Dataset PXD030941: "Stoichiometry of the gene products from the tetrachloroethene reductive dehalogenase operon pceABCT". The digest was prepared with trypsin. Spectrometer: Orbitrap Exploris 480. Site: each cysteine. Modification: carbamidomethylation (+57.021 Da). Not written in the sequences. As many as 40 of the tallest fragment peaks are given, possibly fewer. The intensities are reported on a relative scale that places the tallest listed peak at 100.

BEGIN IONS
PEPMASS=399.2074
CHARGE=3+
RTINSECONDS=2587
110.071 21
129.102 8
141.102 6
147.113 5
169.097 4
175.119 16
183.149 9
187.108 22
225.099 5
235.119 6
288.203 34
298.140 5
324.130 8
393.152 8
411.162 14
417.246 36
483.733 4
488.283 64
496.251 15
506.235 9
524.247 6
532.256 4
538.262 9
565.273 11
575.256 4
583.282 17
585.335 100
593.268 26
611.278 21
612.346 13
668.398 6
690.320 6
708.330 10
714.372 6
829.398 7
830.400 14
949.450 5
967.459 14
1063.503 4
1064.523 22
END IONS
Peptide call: GEHSLSPAEIR
Chance of being right: 99%
Mods: none
Chemical formula: C50H82N16O18
Calculated monoisotopic mass: 1194.5993 Da
Mass error: +0.9 ppm
Bond coverage: 8 of 10
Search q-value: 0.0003
Precursor neutral mass: 1194.600 Da
Peak annotations:
| m/z | ion |
|---|---|
| 110.071 | immonium H |
| 141.102 | int(PA-CO) |
| 169.097 | int(PA) |
| 175.119 | y1 |
| 225.099 | int(HS) |
| 288.203 | y2 |
| 298.140 | int(PAE) |
| 324.130 | b3 |
| 393.152 | b4-H2O |
| 411.162 | b4 |
| 417.246 | y3 |
| 488.283 | y4 |
| 496.251 | a5 |
| 506.235 | b5-H2O |
| 524.247 | b5 |
| 583.282 | a6 |
| 585.335 | y5 |
| 593.268 | b6-H2O |
| 611.278 | b6 |
| 690.320 | b7-H2O |
| 708.330 | b7 |